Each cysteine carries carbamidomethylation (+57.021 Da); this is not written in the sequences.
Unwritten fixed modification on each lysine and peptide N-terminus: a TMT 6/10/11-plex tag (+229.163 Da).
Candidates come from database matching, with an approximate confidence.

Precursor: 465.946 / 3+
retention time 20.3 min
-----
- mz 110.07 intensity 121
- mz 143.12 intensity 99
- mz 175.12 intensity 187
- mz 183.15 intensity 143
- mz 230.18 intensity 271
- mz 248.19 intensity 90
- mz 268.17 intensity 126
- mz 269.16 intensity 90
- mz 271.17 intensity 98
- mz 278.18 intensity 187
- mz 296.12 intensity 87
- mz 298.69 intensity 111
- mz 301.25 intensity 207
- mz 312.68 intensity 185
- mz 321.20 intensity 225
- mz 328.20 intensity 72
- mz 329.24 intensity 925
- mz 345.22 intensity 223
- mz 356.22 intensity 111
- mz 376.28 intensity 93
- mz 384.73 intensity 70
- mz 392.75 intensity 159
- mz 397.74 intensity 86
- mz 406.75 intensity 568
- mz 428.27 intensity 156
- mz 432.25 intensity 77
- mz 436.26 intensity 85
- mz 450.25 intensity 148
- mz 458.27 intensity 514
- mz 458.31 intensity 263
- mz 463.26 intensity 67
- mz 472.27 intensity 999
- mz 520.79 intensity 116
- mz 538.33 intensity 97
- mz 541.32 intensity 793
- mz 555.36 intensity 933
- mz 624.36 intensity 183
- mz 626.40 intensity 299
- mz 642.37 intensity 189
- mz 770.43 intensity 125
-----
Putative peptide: VPDTQAPLGIR
Confidence in the match: high
Modifications: only the fixed ones
Molecular formula: C59[13C]4H107N16[15N]O18
Matched intensity: 31%
Cleavages seen: 6 of 10
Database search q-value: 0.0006
Taxon: Escherichia coli
Measured neutral mass: 1394.816 Da
Termini: one end was not made by the enzyme
Explained peaks:
-----
- mz 110.07 intensity 121 ?
- mz 143.12 intensity 99 ?
- mz 175.12 intensity 187 y1
- mz 183.15 intensity 143 ?
- mz 230.18 intensity 271 ?
- mz 248.19 intensity 90 ?
- mz 268.17 intensity 126 internal PLG
- mz 269.16 intensity 90 ?
- mz 271.17 intensity 98 y2-NH3
- mz 278.18 intensity 187 y5²⁺
- mz 296.12 intensity 87 ?
- mz 298.69 intensity 111 ?
- mz 301.25 intensity 207 ?
- mz 312.68 intensity 185 ?
- mz 321.20 intensity 225 ?
- mz 328.20 intensity 72 y3-NH3
- mz 329.24 intensity 925 ?
- mz 345.22 intensity 223 y3
- mz 356.22 intensity 111 ?
- mz 376.28 intensity 93 ?
- mz 384.73 intensity 70 ?
- mz 392.75 intensity 159 ?
- mz 397.74 intensity 86 ?
- mz 406.75 intensity 568 ?
- mz 428.27 intensity 156 ?
- mz 432.25 intensity 77 ?
- mz 436.26 intensity 85 ?
- mz 450.25 intensity 148 ?
- mz 458.27 intensity 514 ?
- mz 458.31 intensity 263 y4
- mz 463.26 intensity 67 ?
- mz 472.27 intensity 999 ?
- mz 520.79 intensity 116 ?
- mz 538.33 intensity 97 y5-NH3
- mz 541.32 intensity 793 ?
- mz 555.36 intensity 933 y5
- mz 624.36 intensity 183 b4-H2O
- mz 626.40 intensity 299 y6
- mz 642.37 intensity 189 b4
- mz 770.43 intensity 125 b5
-----

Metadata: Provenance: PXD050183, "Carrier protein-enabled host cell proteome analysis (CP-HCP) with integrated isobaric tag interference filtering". Material from Escherichia coli was analysed. Digestion: trypsin. Mass spectrometer: Orbitrap Fusion. Fragmentation method: HCD.